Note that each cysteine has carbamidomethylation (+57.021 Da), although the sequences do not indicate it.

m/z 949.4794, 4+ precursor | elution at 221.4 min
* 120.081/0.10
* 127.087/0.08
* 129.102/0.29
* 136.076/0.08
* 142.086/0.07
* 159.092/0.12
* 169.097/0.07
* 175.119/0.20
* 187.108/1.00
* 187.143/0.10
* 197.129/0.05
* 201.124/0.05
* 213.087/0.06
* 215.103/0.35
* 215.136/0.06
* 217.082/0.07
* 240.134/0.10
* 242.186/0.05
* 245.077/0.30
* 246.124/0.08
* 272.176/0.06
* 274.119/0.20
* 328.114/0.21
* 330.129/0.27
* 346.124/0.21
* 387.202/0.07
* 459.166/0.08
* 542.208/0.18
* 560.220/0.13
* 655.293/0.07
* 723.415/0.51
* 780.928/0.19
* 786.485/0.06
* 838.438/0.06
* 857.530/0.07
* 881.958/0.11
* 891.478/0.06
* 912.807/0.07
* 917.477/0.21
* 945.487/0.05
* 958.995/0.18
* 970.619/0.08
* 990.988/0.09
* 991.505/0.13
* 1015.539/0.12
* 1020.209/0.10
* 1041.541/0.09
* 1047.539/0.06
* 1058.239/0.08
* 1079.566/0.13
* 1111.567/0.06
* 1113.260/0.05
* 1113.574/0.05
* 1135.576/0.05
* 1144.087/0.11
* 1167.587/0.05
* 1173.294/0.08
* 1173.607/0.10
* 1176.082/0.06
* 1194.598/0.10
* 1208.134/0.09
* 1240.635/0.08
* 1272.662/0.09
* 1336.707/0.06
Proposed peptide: DVDETISWIKEKEQLM[Oxidation]ASDDFGRDLASVQALLR (confidence 0.99)
Formula: C164H264N44O57S; Theoretical neutral mass: 3793.8833 Da; Intensity explained: 72%; Bond coverage: 18 of 32; From protein: Spectrin alpha chain, non-erythrocytic 1 (SPTAN1, Q13813); Species: Homo sapiens; Residues the ladder does not order: D1-V2, S7-I9, K10-K12, F21-L25, S27-L32
Identified fragments: imm F = 120.081 | imm W = 159.092 | y1 = 175.119 | a2 = 187.108 | internal-IS = 201.124 | b2 = 215.103 | internal-DE-CO = 217.082 | internal-IK = 242.186 | internal-DE = 245.077 | internal-SW-CO = 246.124 | internal-SW = 274.119 | internal-DET-H2O = 328.114 | b3 = 330.129 | internal-DET = 346.124 | internal-ISW = 387.202 | b4 = 459.166 | b5-H2O = 542.208 | b5 = 560.220 | b6-H2O = 655.293 | y13 2+ = 723.415 | y14 2+ = 780.928 | y7 = 786.485 | y15 2+ = 838.438 | y8 = 857.530 | y16 2+ = 881.958 | y24 3+ = 912.807 | y17 2+ = 917.477 | y18-CH4SO 2+ = 958.995 | y18 2+ = 990.988 | y19-CH4SO 2+ = 1015.539 | y27 3+ = 1041.541 | y19 2+ = 1047.539 | y20-CH4SO 2+ = 1079.566 | y20 2+ = 1111.567 | y21-CH4SO 2+ = 1144.087 | y21-NH3 2+ = 1167.587 | y21 2+ = 1176.082

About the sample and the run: This one is from Homo sapiens. Recorded for this sample: material: peripheral blood mononuclear cells; treatment: inflammatory stimulation; extract: nuclear proteins; method: Q Exactive LC-MS/MS. Enzyme used for proteolysis: trypsin. Peptides were fragmented with HCD.